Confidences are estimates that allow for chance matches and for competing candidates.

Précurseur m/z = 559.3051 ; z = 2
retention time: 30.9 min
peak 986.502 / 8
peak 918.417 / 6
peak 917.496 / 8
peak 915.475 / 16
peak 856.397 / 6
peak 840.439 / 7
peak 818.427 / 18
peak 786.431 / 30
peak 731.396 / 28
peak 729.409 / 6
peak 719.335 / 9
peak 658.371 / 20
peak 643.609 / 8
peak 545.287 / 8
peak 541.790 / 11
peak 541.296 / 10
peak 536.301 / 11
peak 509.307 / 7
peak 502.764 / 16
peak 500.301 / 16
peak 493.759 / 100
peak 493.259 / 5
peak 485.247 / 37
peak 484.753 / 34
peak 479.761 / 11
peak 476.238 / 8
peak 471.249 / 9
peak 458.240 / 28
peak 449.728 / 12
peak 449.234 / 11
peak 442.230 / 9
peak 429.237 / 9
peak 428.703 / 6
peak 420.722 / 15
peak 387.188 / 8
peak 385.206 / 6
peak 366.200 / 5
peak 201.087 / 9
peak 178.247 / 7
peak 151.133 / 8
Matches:
1) KRMEIQEAI (0.99)
Modified residues: none; Calculated mass: 1116.5961 Da; Mass error: -0.4 ppm; Explained intensity: 56%; Cleavages seen: 5 of 8; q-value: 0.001; Source protein: SWI/SNF-related matrix-associated actin-dependent regulator of chromatin subfamily D member 2 (SMARCD2, Q92925); Residues: 176-184; Organism: Homo sapiens; Neutral mass: 1116.596 Da; Residues whose order the peaks leave open: K1-E4
Fragment annotation: b4 = 545.287, b5 +I = 658.371, b6 +Q = 786.431, b7 +E = 915.475, b7++ = 458.240, b8 +A = 986.502, b8++ = 493.759, y4-H2O = 442.230, b6-NH3++ = 385.206, b7-H2O++ = 449.234, b7-NH3++ = 449.728, b8-H2O++ = 484.753, b8-NH3++ = 485.247, internal EA = 201.087

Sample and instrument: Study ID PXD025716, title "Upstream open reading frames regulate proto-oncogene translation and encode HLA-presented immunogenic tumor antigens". The sample under study is from Homo sapiens. These are peptides measured without any protease digest. Dissociation method: CID.